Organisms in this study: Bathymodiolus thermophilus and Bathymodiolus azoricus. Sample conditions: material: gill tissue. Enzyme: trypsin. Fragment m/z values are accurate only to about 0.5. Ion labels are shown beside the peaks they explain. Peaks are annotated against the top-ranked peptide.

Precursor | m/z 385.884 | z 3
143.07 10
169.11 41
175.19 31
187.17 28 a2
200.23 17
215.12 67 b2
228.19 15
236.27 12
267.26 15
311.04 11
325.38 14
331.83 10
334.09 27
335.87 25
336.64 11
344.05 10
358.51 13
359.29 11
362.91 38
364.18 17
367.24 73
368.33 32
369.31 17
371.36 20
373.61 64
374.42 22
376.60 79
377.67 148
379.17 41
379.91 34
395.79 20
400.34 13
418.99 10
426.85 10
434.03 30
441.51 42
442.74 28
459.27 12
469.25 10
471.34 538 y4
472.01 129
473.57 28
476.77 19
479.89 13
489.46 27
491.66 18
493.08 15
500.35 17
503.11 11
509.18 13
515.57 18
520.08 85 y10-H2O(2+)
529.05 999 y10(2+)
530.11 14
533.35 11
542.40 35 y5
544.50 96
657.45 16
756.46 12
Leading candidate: VDGKVDAPNIK
How sure: almost certain
Also possible: none found
Molecular formula: C50H86N14O17 | Calculated mass: 1154.6295 Da | Explained intensity: 54% | Backbone bonds with an ion: 4 of 10 | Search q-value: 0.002 | Neutral mass: 1154.630 Da